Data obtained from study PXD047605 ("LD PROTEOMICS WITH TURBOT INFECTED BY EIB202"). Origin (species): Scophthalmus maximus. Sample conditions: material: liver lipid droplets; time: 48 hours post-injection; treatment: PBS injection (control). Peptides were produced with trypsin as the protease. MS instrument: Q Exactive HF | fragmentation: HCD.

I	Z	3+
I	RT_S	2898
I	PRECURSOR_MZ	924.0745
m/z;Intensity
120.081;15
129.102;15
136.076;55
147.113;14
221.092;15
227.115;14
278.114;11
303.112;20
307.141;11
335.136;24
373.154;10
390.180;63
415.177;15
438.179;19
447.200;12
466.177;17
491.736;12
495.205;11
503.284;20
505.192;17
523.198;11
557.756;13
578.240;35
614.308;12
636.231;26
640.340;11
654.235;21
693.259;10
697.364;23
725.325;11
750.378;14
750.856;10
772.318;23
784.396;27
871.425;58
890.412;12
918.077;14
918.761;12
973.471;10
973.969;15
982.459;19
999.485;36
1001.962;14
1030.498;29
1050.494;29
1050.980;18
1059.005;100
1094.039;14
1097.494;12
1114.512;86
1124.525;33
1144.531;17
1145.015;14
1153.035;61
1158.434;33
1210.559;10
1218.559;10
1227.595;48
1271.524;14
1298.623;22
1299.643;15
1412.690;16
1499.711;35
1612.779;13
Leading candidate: YGGGMGMGGGGFELSNALDQSSGHLNEK
How sure: 99%
Elemental formula: C115H176N34O42S2
Calculated mass: 2769.2123 Da
Explained intensity: 80%
Termini: one end was not made by the enzyme
Order not fixed by the main ion series: Y1-G2, G11-E13, L25-E27
Ions assigned: y21++ = 1059.005, y10 = 1114.512, y23++ = 1153.035, y8 = 871.425, immonium Y = 136.076, y11 = 1227.595, y9 = 999.485, y14 = 1499.711, y22++ = 1124.525, b13 = 1158.434, y20++ = 1030.498, y21-NH3++ = 1050.494, y7 = 784.396, b7-H2O = 636.231, b4 = 335.136, y6 = 697.364, y12 = 1298.623, b7 = 654.235, internal-GGGM = 303.112, y4 = 503.284, a5 = 438.179, y9-NH3 = 982.459, b5 = 466.177, y23-NH3++ = 1144.531, b6-H2O = 505.192, y13 = 1412.690, immonium F = 120.081, y18++ iso1 = 973.969, y1-H2O = 129.102, b2 = 221.092, y1 = 147.113, prec-H2O+++ = 918.077, y19++ = 1001.962, b14 = 1271.524, y15 = 1612.779, y10++ = 557.756, y11++ = 614.308, y9-NH3++ = 491.736, y10-NH3 = 1097.494, a6 = 495.205, y5 = 640.340, b6 = 523.198, a4 = 307.141, b3 = 278.114, y11-NH3 = 1210.559, y18++ = 973.471, b8-H2O = 693.259, y24++ = 1218.559